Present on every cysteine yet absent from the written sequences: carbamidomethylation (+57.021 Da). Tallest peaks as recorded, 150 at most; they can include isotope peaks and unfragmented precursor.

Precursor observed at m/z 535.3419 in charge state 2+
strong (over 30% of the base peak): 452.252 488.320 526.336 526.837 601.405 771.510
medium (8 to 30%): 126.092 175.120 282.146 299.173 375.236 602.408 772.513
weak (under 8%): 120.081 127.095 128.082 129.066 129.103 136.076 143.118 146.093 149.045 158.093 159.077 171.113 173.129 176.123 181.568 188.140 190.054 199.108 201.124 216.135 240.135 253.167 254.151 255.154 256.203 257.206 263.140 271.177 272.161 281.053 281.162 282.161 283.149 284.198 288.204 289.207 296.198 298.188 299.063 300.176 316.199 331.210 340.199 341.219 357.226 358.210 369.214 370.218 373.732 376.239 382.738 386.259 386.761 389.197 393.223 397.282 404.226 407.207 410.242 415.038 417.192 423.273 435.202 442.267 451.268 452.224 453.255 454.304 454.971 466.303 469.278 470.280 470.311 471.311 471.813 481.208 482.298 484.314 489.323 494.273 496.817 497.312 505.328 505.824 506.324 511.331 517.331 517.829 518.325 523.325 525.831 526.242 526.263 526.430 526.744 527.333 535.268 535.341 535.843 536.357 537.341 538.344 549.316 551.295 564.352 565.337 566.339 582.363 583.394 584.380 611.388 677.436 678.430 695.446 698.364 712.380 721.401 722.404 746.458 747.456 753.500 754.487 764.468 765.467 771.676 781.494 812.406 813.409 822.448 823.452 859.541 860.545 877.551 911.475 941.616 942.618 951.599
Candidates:
1) QK(ac)K(ac)ILSIR, 90%
Mods: acetylation on K2 and acetylation on K3
Molecular formula: C48H88N14O13
Theoretical neutral mass: 1068.6655 Da
Mass error: +3.5 ppm
Bonds covered: 7 of 7
Precursor neutral mass: 1068.669 Da
Stretches of unproven order: none
Fragment assignments: [(175.120, "y1+ +R"), (288.204, "y2+ +I"), (375.236, "y3+ +S"), (488.320, "y4+ +L"), (601.405, "y5+ +I"), (771.510, "y6+ +K(ac)"), (386.259, "y6++"), (941.616, "y7+ +K(ac)"), (471.311, "y7++"), (299.173, "b2+ +QK(ac)"), (469.278, "b3+ +K(ac)"), (582.363, "b4+ +I"), (695.446, "b5+ +L"), (158.093, "y1-NH3+"), (357.226, "y3-H2O+"), (358.210, "y3-NH3+"), (470.311, "y4-H2O+"), (583.394, "y5-H2O+"), (584.380, "y5-NH3+"), (753.500, "y6-H2O+"), (754.487, "y6-NH3+"), (281.162, "b2-H2O+"), (282.146, "b2-NH3+"), (451.268, "b3-H2O+"), (452.252, "b3-NH3+"), (564.352, "b4-H2O+"), (565.337, "b4-NH3+"), (677.436, "b5-H2O+"), (764.468, "b6-H2O+"), (382.738, "b6-H2O++"), (877.551, "b7-H2O+"), (271.177, "a2+"), (526.336, "parent-H2O++"), (535.341, "parent++"), (173.129, "internal LS-CO"), (201.124, "internal LS"), (256.203, "internal K(ac)I-CO"), (284.198, "internal K(ac)I"), (341.219, "internal K(ac)K(ac)"), (397.282, "internal K(ac)IL"), (454.304, "internal K(ac)K(ac)I"), (484.314, "internal K(ac)ILS"), (126.092, "K(ac)-NH3 immonium"), (143.118, "K(ac) immonium"), (127.095, "K(ac)-NH3 immonium isotope"), (176.123, "y1+ isotope"), (257.206, "internal K(ac)I-CO isotope"), (283.149, "b2-NH3+ isotope"), (289.207, "y2+ isotope"), (300.176, "b2+ isotope"), (376.239, "y3+ isotope"), (386.761, "y6++ isotope"), (453.255, "b3-NH3+ isotope"), (470.280, "b3+ isotope"), (471.813, "y7++ isotope"), (489.323, "y4+ isotope"), (526.837, "parent-H2O++ isotope"), (535.843, "parent++ isotope"), (566.339, "b4-NH3+ isotope"), (602.408, "y5+ isotope"), (765.467, "b6-H2O+ isotope"), (772.513, "y6+ isotope"), (942.618, "y7+ isotope")]

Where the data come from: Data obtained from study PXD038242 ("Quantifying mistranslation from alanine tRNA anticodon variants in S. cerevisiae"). Organism: Saccharomyces cerevisiae. Experimental condition: material: cells; medium: medium lacking leucine and uracil. Proteins were cut into peptides with trypsin. Instrument: Orbitrap Eclipse; fragmentation: HCD.